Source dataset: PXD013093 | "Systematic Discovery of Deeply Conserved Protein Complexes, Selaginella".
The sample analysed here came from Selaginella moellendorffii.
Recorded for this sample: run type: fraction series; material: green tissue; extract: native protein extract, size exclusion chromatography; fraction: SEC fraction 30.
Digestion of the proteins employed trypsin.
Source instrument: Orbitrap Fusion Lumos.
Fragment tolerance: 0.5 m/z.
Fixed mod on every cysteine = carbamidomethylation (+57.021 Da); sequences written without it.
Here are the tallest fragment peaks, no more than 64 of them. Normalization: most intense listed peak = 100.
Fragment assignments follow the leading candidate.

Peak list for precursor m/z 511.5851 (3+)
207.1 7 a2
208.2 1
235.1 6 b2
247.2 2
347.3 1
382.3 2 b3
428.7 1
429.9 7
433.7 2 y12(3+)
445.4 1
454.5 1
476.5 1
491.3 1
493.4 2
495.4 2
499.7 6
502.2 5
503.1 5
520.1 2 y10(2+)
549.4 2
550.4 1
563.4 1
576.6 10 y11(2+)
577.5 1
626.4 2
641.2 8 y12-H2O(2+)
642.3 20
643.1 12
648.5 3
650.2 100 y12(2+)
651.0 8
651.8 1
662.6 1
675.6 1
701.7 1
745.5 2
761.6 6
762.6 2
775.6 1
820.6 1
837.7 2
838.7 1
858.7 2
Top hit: SFFLSHTSSSASFK
How sure: 99%
Modified residues: none; Formula: C70H101N17O22; Error: +1.8 ppm; Intensity explained: 55%; Observed mass: 1531.733 Da; Order not fixed by the main ion series: S1-F2, S5-K14